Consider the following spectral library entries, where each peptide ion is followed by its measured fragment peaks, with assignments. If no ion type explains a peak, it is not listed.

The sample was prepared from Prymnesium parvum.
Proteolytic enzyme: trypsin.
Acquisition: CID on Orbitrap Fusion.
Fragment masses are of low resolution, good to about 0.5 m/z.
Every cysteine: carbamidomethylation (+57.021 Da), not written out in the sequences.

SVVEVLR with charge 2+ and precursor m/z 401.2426
(159.12 56.9) <a2>
(175.13 3.7) <y1>
(187.09 60.2) <b2>
(286.15 14.1) <b3>
(288.21 5.6) <y2>
(308.22 18.0) <y5^2>
(387.28 8.1) <y3>
(388.31 2.3) <y3 isotope>
(415.20 3.6) <b4>
(516.29 21.6) <y4>
(517.32 8.2) <y4 isotope>
(615.43 100.0) <y5>
(616.43 48.0) <y5 isotope>
(627.33 1.8) <b6>
Est. probability: 99%